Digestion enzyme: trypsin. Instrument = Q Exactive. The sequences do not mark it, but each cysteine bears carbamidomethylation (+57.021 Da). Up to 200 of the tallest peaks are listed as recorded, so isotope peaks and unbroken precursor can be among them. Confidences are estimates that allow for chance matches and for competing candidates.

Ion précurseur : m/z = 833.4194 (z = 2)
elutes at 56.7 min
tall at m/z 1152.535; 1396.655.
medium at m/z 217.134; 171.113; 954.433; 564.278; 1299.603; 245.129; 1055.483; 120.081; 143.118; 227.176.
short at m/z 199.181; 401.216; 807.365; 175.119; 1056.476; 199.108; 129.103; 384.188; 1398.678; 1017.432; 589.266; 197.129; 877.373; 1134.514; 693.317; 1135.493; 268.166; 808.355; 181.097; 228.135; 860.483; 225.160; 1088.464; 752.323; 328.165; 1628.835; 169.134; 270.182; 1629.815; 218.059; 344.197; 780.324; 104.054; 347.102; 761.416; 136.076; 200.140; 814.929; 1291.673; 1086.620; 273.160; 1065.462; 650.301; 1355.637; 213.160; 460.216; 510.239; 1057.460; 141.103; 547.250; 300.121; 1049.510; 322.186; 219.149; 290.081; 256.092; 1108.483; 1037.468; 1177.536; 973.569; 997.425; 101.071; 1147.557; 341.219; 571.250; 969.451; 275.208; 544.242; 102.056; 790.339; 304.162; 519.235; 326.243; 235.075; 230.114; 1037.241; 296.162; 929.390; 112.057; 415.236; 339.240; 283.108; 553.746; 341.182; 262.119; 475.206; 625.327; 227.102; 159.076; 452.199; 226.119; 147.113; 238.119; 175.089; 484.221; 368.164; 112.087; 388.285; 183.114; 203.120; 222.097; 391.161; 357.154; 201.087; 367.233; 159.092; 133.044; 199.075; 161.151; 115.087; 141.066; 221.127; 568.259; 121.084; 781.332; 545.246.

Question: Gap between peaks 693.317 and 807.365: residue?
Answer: Here the gap is 114.048, a match for asparagine (N) with its residue mass of 114.043.

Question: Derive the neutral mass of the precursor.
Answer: Using (m/z − 1.00728) × 2, the mass is 1664.824 Da.

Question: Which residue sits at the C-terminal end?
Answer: That is arginine (R).

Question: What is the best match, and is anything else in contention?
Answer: VAVPFPTFNEYPER
Probability correct: 99%

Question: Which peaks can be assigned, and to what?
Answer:
immonium E: 102.056
immonium R-NH3: 112.087
immonium F: 120.081
immonium F M+1: 121.084
immonium Y: 136.076
a2: 143.118
internal VP-CO: 169.134
b2: 171.113
y1: 175.119
internal PT-H2O: 181.097
internal VP: 197.129
internal PT: 199.108
internal PF-CO: 217.134
internal PE: 227.102
internal PF: 245.129
internal FN: 262.119
internal AVP: 268.166
b3: 270.182
y2: 304.162
a4: 339.240
internal VPF: 344.197
b4: 367.233
y3-NH3: 384.188
internal FNE: 391.161
y3: 401.216
internal AVPF: 415.236
internal PTFN: 460.216
y8-H2O^2: 519.235
y4-NH3: 547.250
y4: 564.278
y9-NH3^2: 568.259
internal PTFNE: 589.266
y10^2: 650.301
y5: 693.317
internal PTFNEY: 752.323
y6-NH3: 790.339
y6: 807.365
y7: 954.433
y8-H2O: 1037.468
y8: 1055.483
y9-H2O: 1134.514
y9: 1152.535
y10: 1299.603
y11: 1396.655

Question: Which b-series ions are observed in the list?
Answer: b2, b3 and b4.

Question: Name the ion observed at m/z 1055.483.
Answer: m/z 1055.483 represents y8, namely the last 8 residues (TFNEYPER), charge 1+.

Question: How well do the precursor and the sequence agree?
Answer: Since the calculated m/z is 833.4172, the error works out to +2.6 ppm.